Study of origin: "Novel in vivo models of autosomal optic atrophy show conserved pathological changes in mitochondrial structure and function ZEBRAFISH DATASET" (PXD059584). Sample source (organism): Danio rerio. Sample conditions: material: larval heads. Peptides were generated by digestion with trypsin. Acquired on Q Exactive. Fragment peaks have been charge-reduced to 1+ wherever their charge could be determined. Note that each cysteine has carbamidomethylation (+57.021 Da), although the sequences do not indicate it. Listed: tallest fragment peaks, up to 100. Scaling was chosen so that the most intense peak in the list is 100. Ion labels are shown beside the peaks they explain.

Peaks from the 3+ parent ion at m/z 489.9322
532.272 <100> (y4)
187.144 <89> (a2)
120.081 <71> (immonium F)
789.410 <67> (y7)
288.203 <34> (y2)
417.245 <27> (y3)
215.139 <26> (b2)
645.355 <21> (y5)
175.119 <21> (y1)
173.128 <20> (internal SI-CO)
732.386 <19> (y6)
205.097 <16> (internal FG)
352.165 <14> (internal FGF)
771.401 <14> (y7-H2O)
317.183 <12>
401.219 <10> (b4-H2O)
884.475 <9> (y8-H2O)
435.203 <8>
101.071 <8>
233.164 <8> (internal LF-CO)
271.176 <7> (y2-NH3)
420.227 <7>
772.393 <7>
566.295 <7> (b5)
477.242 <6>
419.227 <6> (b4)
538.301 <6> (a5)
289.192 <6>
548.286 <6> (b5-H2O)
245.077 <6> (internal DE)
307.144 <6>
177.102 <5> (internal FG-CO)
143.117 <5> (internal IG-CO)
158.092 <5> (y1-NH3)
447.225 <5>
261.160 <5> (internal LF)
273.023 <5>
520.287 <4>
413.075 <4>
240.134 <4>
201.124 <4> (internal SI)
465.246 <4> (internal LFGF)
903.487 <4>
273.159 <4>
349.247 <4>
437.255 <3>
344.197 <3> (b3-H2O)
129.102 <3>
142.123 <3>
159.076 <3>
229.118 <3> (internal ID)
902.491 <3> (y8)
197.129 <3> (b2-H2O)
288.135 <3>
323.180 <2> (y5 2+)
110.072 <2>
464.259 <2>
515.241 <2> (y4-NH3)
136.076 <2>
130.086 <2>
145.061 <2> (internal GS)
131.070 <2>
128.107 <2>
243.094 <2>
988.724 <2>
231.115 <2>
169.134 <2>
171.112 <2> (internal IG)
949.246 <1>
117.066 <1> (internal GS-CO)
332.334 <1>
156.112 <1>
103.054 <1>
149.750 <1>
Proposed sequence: TLFGFIGSIDELR
Confidence: almost certain, 99%
Next best: none
Calculated mass: 1466.7769 Da; Precursor error: -1.5 ppm; Intensity explained: 83%; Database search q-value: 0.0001; From protein: Serine/arginine-rich splicing factor 11 (srsf11, Q803U8); Protein positions: 25-37; Species: Danio rerio; Neutral mass: 1466.775 Da; Residues the ladder does not order: T1-L2, F3-G4